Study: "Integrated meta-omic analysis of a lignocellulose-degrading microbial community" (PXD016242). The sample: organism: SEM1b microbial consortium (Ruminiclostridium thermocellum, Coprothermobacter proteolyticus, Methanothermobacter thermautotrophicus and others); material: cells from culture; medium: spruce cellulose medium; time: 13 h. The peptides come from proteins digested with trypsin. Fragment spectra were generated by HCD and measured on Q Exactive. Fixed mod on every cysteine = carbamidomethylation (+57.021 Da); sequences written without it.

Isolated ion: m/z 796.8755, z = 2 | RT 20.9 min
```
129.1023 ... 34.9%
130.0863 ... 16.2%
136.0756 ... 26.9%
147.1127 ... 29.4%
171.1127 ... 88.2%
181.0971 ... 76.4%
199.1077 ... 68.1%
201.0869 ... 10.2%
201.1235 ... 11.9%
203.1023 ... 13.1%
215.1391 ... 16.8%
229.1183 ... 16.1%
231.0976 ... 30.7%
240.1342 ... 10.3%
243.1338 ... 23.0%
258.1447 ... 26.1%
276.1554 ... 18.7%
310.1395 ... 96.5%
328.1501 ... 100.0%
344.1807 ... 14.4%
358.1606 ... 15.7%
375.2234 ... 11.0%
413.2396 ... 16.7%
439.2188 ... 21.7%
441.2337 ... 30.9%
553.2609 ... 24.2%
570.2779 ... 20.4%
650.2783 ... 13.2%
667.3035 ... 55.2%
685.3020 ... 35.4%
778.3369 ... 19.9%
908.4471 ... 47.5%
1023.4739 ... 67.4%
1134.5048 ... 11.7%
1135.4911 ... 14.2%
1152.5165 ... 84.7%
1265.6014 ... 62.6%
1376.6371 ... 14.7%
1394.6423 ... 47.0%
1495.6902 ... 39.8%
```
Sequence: PTELEDLQNNYEK (confidence 0.99)
Modifications: none | Elemental formula: C68H105N17O27 | Calculated mass: 1591.7366 Da | Precursor error: -0.1 ppm | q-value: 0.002 | Taxon: Acetivibrio thermocellus | Specificity: one end was not made by the enzyme | Residues whose order the peaks leave open: L7-Q8
Fragment annotation: 147.1127 -> y1 | 276.1554 -> y2 | 439.2188 -> y3 | 553.2609 -> y4 | 667.3035 -> y5 | 908.4471 -> y7 | 1023.4739 -> y8 | 1152.5165 -> y9 | 1265.6014 -> y10 | 1394.6423 -> y11 | 1495.6902 -> y12 | 199.1077 -> b2 | 328.1501 -> b3 | 441.2337 -> b4 | 570.2779 -> b5 | 685.3020 -> b6 | 129.1023 -> y1-H2O | 130.0863 -> y1-NH3 | 258.1447 -> y2-H2O | 650.2783 -> y5-NH3 | 778.3369 -> y6-NH3 | 1134.5048 -> y9-H2O | 1135.4911 -> y9-NH3 | 1376.6371 -> y11-H2O | 181.0971 -> b2-H2O | 310.1395 -> b3-H2O | 171.1127 -> a2 | 413.2396 -> a4 | 201.1235 -> internal-DL-CO | 203.1023 -> internal-TE-CO | 215.1391 -> internal-EL-CO | 229.1183 -> internal-DL | 231.0976 -> internal-TE | 243.1338 -> internal-EL | 344.1807 -> internal-TEL | 358.1606 -> internal-LED | 136.0756 -> immonium Y